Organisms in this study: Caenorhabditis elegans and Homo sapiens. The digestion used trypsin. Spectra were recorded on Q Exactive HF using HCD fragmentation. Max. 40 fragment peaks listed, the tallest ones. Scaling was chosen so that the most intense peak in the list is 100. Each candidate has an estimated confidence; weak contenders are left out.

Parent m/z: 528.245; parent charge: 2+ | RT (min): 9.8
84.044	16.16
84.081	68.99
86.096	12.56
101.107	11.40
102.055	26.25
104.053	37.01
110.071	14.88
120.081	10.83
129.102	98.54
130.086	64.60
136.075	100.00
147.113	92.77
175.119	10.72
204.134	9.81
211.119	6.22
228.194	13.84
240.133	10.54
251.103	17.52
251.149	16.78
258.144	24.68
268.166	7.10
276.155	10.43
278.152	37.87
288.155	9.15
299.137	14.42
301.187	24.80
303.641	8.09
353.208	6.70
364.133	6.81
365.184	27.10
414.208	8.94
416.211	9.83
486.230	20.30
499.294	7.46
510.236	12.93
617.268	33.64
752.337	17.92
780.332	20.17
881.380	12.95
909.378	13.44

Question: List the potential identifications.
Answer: AREEMYEK, firm, 99%

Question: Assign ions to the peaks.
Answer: 136.075 = Imm-Y | 129.102 = y1-H2O | 147.113 = y1 | 84.081 = Imm-K-NH3 | 130.086 = y1-NH3 | 104.053 = Imm-M | 617.268 = b5 | 102.055 = Imm-E | 258.144 = y2-H2O | 486.230 = b4 | 780.332 = b6 | 752.337 = a6 | 84.044 = Imm-E-H2O | 909.378 = b7 | 881.380 = a7 | 101.107 = Imm-K | 276.155 = y2 | 211.119 = b2-NH3

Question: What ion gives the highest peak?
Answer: m/z 136.075 is assigned as Imm-Y, that is, the immonium ion of tyrosine.

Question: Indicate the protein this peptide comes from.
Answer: Progesterone-induced-blocking factor 1 (PIBF1, Q8WXW3, Homo sapiens), residues 354 to 361.

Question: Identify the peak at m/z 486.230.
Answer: m/z 486.230: b4, the first 4 residues (AREE), charge 1+.

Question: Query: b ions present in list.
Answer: b4, b5, b6 and b7.